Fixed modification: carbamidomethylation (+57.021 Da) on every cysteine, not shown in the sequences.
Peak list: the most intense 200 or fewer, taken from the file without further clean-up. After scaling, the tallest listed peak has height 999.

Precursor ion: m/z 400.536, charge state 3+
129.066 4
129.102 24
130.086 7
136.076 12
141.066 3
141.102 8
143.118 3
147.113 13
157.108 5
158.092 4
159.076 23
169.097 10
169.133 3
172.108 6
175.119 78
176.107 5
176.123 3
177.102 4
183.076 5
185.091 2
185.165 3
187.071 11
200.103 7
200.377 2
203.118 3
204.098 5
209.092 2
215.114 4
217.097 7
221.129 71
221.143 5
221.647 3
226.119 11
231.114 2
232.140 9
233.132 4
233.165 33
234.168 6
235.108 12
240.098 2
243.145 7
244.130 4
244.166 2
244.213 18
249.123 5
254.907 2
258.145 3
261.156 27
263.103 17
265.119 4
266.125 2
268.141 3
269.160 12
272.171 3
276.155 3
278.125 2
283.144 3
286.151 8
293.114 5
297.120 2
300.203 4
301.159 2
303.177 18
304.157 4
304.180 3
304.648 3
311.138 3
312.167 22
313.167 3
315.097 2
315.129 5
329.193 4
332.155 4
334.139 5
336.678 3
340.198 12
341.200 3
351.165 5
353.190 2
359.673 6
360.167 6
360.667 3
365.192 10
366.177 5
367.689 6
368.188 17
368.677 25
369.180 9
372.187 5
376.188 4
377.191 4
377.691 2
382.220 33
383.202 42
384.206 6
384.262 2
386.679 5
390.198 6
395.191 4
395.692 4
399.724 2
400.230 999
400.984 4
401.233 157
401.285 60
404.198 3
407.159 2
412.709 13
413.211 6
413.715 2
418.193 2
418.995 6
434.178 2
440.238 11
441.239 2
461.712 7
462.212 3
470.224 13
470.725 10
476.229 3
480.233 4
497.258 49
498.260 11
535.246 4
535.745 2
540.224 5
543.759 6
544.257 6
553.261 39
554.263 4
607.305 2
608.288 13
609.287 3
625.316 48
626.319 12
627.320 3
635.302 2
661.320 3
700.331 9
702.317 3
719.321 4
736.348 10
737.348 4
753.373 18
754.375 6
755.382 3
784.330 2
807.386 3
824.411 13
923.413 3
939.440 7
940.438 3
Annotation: y1-H2O (157.108), y1-NH3 (158.092), y1 (175.119), y1 iso1 (176.123), a2 (233.165), a2 iso1 (234.168), b2 (261.156), y2-NH3 (286.151), y2 (303.177), y2 iso1 (304.180), y5-NH3 2+ (304.648), internal DAQ (315.129), internal FDA (334.139), y6-NH3 2+ (368.677), y6-NH3 2+ iso1 (369.180), b3 (376.188), y6 2+ (377.191), y6 2+ iso1 (377.691), y7-NH3 2+ (404.198), y7 2+ (412.709), y7 2+ iso1 (413.211), y7 2+ iso2 (413.715), y3 (440.238), y3 iso1 (441.239), y8-NH3 2+ (461.712), y8-NH3 2+ iso1 (462.212), y8 2+ (470.224), y8 2+ iso1 (470.725), y4-NH3 (480.233), y4 (497.258), y4 iso1 (498.260), y9-NH3 2+ (535.246), y9-NH3 2+ iso1 (535.745), y9 2+ (543.759), y9 2+ iso1 (544.257), y5-NH3 (608.288), y5-NH3 iso1 (609.287), y5 (625.316), y5 iso1 (626.319), y5 iso2 (627.320), y6-NH3 (736.348), y6-NH3 iso1 (737.348), y6 (753.373), y6 iso1 (754.375), y6 iso2 (755.382), y7-NH3 (807.386), y7 (824.411), y8 (939.440), y8 iso1 (940.438)
Potential peptides:
1. LFDAQQGHQR (almost certain, 99%)
Mods: none; Molecular formula: C51H78N18O16; Calculated monoisotopic mass: 1198.5843 Da; Source protein: Thioredoxin, putative (EHI_021560, C4M067); Species: Entamoeba histolytica; Neutral mass: 1198.586 Da

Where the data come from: Taxon: Entamoeba histolytica HM-1:IMSS. Sample details: strain: HM-1:IMSS; material: trophozoites; genotype: empty vector (pEhEx-HA mock); treatment: DSP crosslinking; medium: BIS medium; extract: anti-HA co-immunoprecipitation eluate. Proteins were proteolysed with trypsin. Instrument for these spectra: Orbitrap Fusion Lumos.